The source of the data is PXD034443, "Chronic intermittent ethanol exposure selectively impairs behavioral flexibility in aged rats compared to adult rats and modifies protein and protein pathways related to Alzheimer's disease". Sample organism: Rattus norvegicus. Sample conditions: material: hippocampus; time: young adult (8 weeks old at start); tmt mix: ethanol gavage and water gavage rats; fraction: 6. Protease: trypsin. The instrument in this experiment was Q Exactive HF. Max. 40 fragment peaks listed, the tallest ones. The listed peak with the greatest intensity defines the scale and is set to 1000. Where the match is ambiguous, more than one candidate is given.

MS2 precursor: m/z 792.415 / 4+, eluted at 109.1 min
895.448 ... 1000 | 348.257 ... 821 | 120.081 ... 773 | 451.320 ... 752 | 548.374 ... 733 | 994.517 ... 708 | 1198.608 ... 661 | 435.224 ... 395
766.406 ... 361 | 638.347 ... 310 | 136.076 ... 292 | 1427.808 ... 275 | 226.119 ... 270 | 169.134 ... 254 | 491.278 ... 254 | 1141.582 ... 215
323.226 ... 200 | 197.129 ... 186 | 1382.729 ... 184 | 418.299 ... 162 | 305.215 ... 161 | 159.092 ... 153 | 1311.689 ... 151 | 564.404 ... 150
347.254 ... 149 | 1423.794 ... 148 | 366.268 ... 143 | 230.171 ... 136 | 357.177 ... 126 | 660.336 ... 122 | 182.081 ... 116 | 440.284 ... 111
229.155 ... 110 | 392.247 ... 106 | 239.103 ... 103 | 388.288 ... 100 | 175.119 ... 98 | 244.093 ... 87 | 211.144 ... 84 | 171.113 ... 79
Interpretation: (tmtpro)-DAFQEVFGLAVVVGEAGQSNIAPQPVGY
Match probability: 0.90
Modified residues: a TMTpro tag on the N-terminus
Calculated mass: 3165.6307 Da
Share of listed intensity explained: 61%
Bonds covered: 13 of 27
Measured neutral mass: 3165.631 Da
Specificity: one end was not made by the enzyme
Stretches of unproven order: D1-A2, V11-A22, P23-Q24, P25-V26
Annotation: 120.081 (Imm-F); 136.076 (Imm-Y); 169.134 (internal PV-CO); 171.113 (internal GL); 182.081 (y1); 197.129 (internal PV); 226.119 (internal PQ); 239.103 (y2); 305.215 (cleaved tag); 357.177 (internal QEV); 392.247 (a1); 435.224 (y4); 491.278 (b2); 638.347 (b3); 660.336 (y6); 766.406 (b4); 895.448 (b5); 994.517 (b6); 1141.582 (b7); 1198.608 (b8); 1311.689 (b9); 1382.729 (b10)